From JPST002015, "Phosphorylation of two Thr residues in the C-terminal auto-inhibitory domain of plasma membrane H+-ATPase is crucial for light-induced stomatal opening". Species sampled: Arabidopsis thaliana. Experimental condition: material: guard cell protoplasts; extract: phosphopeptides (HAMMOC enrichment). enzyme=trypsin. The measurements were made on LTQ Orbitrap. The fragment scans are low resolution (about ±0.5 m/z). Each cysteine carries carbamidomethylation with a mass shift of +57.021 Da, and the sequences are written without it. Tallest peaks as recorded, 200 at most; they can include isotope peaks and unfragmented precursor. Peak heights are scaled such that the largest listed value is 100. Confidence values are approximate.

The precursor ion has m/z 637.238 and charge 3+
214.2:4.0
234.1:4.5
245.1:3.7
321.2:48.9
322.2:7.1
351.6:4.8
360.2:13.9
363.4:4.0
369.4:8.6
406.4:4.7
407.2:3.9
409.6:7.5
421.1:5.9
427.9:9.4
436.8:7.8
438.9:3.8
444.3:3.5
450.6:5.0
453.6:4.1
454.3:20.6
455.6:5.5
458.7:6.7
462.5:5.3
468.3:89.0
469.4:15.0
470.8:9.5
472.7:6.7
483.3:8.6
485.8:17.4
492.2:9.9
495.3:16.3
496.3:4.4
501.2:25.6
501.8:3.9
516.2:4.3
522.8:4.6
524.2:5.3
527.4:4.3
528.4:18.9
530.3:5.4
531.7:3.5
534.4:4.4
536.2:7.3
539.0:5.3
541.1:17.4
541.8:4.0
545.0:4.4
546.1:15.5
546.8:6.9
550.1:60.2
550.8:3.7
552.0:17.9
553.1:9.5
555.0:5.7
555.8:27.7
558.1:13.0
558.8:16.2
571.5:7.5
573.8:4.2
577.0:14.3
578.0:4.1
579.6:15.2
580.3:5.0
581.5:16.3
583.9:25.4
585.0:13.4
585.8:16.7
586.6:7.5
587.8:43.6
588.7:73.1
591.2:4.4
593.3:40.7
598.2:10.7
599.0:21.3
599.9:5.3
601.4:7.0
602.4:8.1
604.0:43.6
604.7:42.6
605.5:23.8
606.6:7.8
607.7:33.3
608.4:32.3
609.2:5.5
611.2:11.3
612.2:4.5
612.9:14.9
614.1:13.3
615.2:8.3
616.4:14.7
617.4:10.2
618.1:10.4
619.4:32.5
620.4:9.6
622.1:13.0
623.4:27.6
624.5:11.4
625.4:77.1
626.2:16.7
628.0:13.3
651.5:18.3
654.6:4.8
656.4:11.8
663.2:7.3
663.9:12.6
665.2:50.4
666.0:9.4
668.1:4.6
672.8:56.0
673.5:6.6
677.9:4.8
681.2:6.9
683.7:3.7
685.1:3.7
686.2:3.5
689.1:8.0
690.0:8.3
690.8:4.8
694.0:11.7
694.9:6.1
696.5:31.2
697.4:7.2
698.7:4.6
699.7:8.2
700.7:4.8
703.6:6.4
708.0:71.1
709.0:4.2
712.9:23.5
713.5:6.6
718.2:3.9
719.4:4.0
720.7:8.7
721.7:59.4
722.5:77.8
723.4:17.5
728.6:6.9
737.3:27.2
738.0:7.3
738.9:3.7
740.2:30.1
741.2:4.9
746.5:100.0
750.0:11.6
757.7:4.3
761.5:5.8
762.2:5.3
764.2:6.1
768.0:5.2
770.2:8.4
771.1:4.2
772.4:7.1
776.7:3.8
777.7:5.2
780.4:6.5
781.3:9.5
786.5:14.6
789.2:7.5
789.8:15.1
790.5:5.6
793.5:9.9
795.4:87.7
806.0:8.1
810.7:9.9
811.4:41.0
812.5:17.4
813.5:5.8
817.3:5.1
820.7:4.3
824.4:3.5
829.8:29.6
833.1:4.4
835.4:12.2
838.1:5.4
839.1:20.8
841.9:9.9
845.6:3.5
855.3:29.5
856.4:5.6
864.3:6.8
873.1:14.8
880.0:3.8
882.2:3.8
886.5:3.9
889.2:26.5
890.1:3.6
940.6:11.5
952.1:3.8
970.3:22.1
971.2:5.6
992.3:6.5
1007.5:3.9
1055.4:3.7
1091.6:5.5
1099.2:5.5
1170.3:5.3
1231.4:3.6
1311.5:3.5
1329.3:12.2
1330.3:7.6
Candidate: RGS[+79.9663]DDEDDEDDIFSSK, 0.99
Elemental formula: C72H109N20O39P
Theoretical neutral mass: 1908.6898 Da
Explained intensity: 42%
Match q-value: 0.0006
Peak identities:
b(2)	214.2
y(2)	234.1
y(3)	321.2
b(8)-H3PO4²⁺	436.8
y(4)	468.3
y(4)+i	469.4
y(8)²⁺	470.8
b(8)²⁺	485.8
b(9)-H3PO4²⁺	501.2
y(9)²⁺	528.4
b(9)²⁺	550.1
b(10)-H3PO4²⁺	558.8
y(10)²⁺	585.8
p-H3PO4³⁺	604.7
b(10)²⁺	607.7
b(5)	611.2
b(5)+i	612.2
b(11)-H3PO4²⁺	616.4
b(11)-H2O²⁺	656.4
b(11)²⁺	665.2
b(12)-H3PO4²⁺	672.8
y(6)	696.5
y(6)+i	697.4
y(12)²⁺	708.0
b(12)-H2O²⁺	712.9
b(12)²⁺	721.7
b(6)	740.2
b(6)+i	741.2
b(13)-H3PO4²⁺	746.5
b(13)-H2O²⁺	786.5
b(14)-H3PO4²⁺	789.8
b(13)²⁺	795.4
y(7)	811.4
y(7)+i	812.5
b(14)²⁺	839.1
b(7)	855.3
b(7)+i	856.4
y(8)	940.6
b(8)	970.3
b(8)+i	971.2
y(9)	1055.4
b(11)-H3PO4	1231.4
b(11)	1329.3
b(11)+i	1330.3